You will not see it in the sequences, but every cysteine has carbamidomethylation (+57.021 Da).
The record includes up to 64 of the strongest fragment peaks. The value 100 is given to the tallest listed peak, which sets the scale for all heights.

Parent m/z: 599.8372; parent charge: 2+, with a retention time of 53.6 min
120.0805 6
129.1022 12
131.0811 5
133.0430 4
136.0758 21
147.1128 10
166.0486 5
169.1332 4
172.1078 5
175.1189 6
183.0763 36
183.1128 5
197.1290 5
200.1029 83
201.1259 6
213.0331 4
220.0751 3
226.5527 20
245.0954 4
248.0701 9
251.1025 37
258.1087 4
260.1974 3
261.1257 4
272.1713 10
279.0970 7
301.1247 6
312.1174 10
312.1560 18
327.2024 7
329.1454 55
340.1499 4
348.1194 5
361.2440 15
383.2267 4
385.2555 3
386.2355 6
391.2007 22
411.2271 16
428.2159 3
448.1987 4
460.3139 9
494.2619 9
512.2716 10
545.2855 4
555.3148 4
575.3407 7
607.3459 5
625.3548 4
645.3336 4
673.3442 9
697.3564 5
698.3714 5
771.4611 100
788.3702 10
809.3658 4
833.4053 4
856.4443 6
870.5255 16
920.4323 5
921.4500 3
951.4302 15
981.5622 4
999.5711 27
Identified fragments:
y1: 147.1128
y2: 260.1974
y3: 361.2440
y4: 460.3139
y5: 575.3407
y7: 771.4611
y7^2: 386.2355
y8: 870.5255
y9: 999.5711
b2: 200.1029
b3: 329.1454
b4: 428.2159
y1-H2O: 129.1022
y9-H2O: 981.5622
y10-H2O^2: 555.3148
b2-NH3: 183.0763
b3-NH3: 312.1174
a2: 172.1078
VP-CO internal: 169.1332
VP internal: 197.1290
QE internal: 258.1087
PVD internal: 312.1560
VPVD internal: 411.2271
PVDVT internal: 512.2716
PVDVTL internal: 625.3548
What it could be:
1. AQEVPVDVTLK (99%)
Formula: C53H91N13O18
Mass error: -0.5 ppm
Cleavages seen: 8 of 10
Source protein: Fibronectin type-III domain-containing protein (Ferpe_1845, H9UEF3)
Position in protein: 659-669
Species: Fervidobacterium pennivorans
Cleavage: one end was not made by the enzyme
Stretches of unproven order: A1-Q2, P5-V6

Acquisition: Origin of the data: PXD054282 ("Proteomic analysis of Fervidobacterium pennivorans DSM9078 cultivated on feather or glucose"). Source species: Fervidobacterium pennivorans DSM 9078. Recorded for this sample: strain: DSM 9078; genome: CP003260. The protease used was trypsin. Measurements were performed with Orbitrap Exploris 480 as the instrument.